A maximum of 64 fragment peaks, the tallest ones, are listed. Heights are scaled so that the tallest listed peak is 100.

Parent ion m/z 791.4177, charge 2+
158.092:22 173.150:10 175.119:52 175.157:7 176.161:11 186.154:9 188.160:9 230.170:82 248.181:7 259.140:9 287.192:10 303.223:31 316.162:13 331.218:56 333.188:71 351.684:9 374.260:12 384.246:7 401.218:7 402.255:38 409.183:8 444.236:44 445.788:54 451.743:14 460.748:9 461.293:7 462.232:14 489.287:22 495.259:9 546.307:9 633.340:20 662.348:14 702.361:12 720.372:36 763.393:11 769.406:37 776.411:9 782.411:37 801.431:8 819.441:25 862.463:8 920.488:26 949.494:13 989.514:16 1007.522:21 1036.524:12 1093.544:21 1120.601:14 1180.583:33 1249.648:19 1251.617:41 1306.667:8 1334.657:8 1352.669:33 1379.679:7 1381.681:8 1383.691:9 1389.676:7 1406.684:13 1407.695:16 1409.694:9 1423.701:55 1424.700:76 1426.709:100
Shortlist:
* [TMT6plex]-TASGSSVTSLEGTR 99%
Monoisotopic mass: 1580.8209 Da
Precursor error: -0.0 ppm
Bonds covered: 13 of 13
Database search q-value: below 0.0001
Stretches of unproven order: none
Peak labels:
y1-NH3	158.092
y1	175.119
cleaved tag	230.170
y2-NH3	259.140
a1	303.223
y3-NH3	316.162
b1	331.218
y3	333.188
a2	374.260
b2-H2O	384.246
b2	402.255
a3	461.293
y4	462.232
b3	489.287
b4	546.307
b5	633.340
y6	662.348
b6-H2O	702.361
b6	720.372
y7	763.393
parent-H2O++	782.411
b7-H2O	801.431
b7	819.441
y8	862.463
b8	920.488
y9	949.494
b9-H2O	989.514
b9	1007.522
y10	1036.524
y11	1093.544
b10	1120.601
y12	1180.583
b11	1249.648
y13	1251.617
b12	1306.667

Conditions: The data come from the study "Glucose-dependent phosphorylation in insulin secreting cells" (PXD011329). Organism of origin: Rattus norvegicus. The digest was prepared with trypsin. What were the spectra measured on? LTQ Orbitrap Elite.